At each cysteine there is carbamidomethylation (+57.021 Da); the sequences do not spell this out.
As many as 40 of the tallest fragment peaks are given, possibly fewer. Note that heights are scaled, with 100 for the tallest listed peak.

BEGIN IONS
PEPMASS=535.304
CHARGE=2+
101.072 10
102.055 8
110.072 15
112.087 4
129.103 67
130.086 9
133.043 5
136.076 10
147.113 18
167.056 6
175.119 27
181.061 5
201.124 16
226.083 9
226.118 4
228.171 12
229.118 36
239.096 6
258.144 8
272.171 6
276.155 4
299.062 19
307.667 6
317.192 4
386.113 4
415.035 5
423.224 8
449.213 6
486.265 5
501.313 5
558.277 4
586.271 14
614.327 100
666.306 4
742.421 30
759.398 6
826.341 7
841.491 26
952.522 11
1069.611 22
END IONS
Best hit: VEVKPQVDR, probability 0.99
Monoisotopic mass: 1068.5928 Da | Bonds covered: 4 of 8 | Order taken from the database: V1-E2, P5-D8
Assigned peaks:
614.327,y(5)
229.118,b(2)
742.421,y(6)
175.119,y(1)
841.491,y(7)
201.124,a(2)
228.171,int(VK)
952.522,y(8)-H2O
101.072,imm. Q
102.055,imm. E
307.667,y(5)++
226.118,int(PQ)
112.087,imm. R-NH3

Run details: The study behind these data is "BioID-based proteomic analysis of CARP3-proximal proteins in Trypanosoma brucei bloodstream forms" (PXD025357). Origin (species): Trypanosoma brucei. The sample: material: cells; time: bloodstream form. Proteolytic enzyme: trypsin. The peptides were measured on Q Exactive. Fragment m/z values are singly charged equivalents where a charge could be assigned, and as recorded otherwise.